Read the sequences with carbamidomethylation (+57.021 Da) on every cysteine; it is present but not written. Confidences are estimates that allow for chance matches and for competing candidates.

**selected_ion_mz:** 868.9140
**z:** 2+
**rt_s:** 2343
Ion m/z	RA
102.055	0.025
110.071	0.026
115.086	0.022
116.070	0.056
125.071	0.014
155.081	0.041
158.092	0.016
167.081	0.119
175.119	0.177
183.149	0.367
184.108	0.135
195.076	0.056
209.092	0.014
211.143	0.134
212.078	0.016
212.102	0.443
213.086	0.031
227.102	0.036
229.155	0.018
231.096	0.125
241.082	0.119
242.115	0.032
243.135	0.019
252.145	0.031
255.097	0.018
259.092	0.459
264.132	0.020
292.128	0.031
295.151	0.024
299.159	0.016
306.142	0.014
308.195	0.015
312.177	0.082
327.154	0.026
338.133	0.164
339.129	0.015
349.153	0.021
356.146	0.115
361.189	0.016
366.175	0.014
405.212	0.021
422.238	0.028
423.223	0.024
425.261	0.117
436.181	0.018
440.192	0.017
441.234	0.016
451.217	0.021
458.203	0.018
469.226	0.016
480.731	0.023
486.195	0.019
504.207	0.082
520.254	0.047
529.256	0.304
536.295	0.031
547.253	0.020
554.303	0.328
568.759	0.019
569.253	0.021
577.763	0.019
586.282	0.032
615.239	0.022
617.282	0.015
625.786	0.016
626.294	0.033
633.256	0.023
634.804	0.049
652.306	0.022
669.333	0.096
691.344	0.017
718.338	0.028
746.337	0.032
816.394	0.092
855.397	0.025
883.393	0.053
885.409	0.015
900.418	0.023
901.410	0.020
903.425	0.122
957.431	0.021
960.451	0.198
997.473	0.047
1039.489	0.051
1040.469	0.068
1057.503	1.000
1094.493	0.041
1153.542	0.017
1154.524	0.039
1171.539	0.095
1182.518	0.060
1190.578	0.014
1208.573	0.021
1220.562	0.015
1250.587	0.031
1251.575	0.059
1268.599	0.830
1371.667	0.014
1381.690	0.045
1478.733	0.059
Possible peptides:
1) EEPLPNPGSFDELHR, confident
Molecular formula: C76H113N21O26 | Calculated mass: 1735.8166 Da | Mass error: -1.8 ppm | Matched intensity: 85% | Precursor neutral mass: 1735.813 Da
Identified fragments:
- y1, 175.12
- y2, 312.18
- y3, 425.26
- y4, 554.30
- y5, 669.33
- y6, 816.39
- y7, 903.43
- y8, 960.45
- y8 2+, 480.73
- y9, 1057.50
- y9 2+, 529.26
- y10, 1171.54
- y10 2+, 586.28
- y11, 1268.60
- y11 2+, 634.80
- y12, 1381.69
- y12 2+, 691.34
- y13, 1478.73
- b2, 259.09
- b3, 356.15
- b4, 469.23
- y1-NH3, 158.09
- y2-NH3, 295.15
- y4-H2O, 536.30
- y5-NH3, 652.31
- y9-H2O, 1039.49
- y9-NH3, 1040.47
- y9-H2O 2+, 520.25
- y10-H2O, 1153.54
- y10-NH3, 1154.52
- y10-NH3 2+, 577.76
- y11-H2O, 1250.59
- y11-NH3, 1251.58
- y11-NH3 2+, 626.29
- b2-H2O, 241.08
- b3-H2O, 338.13
- b4-H2O, 451.22
- a1, 102.06
- a2, 231.10
- a4, 441.23
- int. PG, 155.08
- int. PL-CO, 183.15
- int. PN-CO, 184.11
- int. EP-H2O, 209.09
- int. PL, 211.14
- int. PN, 212.10
- int. EP, 227.10
- int. PGS, 242.12
- int. EL, 243.14
- int. GSF, 292.13
- int. PLP, 308.20
- int. PNPG, 366.18
- int. PLPN, 422.24
- int. PGSFD, 504.21
- imm H, 110.07

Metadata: Sample conditions: run type: standard. Ions fragmented via HCD. These are synthetic peptides, not a digest.